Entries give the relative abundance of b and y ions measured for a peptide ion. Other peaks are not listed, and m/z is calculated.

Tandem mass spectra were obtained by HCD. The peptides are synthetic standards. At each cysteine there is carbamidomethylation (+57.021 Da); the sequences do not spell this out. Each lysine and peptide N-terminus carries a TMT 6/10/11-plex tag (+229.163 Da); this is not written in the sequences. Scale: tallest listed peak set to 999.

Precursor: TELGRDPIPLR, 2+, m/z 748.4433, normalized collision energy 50
175.12: 999 <y1>, 288.20: 50 <y2>, 331.22: 260 <b1>
385.26: 370 <y3>, 393.74: 30 <b5++>, 451.25: 70 <b6++>
460.26: 579 <b2>, 498.34: 50 <y4>, 573.34: 210 <b3>
595.39: 619 <y5>, 630.37: 130 <b4>, 786.47: 80 <b5>
901.49: 50 <b6>

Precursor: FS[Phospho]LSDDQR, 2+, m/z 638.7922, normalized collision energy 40
175.12: 150 <y1>, 303.18: 999 <y2>, 377.24: 100 <b1>
418.20: 90 <y3>, 533.23: 10 <y4>, 620.26: 20 <y5>
733.35: 20 <y6>

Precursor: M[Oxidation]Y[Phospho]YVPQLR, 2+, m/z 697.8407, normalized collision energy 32
175.12: 859 <y1>, 288.20: 250 <y2>, 377.21: 100 <b1>
416.26: 40 <y3>, 513.31: 999 <y4>, 612.38: 110 <y5>
620.24: 50 <b2>, 775.45: 130 <y6>, 783.30: 190 <b3>
882.37: 689 <b4>, 1018.48: 190 <y7>, 1107.48: 110 <b6>
1220.56: 90 <b7>

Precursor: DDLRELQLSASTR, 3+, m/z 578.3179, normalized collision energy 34
175.12: 80 <y1>, 345.20: 30 <b1>, 363.20: 10 <y3>
365.21: 40 <b4++>, 429.73: 20 <b5++>, 434.24: 20 <y4>
460.22: 529 <b2>, 486.27: 10 <b6++>, 521.27: 80 <y5>
550.30: 50 <b7++>, 573.31: 40 <b3>, 606.84: 20 <b8++>
634.35: 70 <y6>, 637.36: 999 <y11++>, 650.36: 50 <b9++>
685.88: 60 <b10++>, 694.88: 50 <y12++>, 729.41: 60 <b4>
762.41: 40 <y7>, 779.92: 40 <b12++>, 875.49: 20 <y8>
1004.54: 20 <y9>

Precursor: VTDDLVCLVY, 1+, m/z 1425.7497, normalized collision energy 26
329.24: 50 <b1>, 430.29: 20 <b2>, 545.31: 120 <b3>
660.34: 210 <b4>, 773.42: 240 <b5>, 872.49: 519 <b6>
1032.52: 380 <b7>, 1145.61: 609 <b8>, 1244.68: 999 <b9>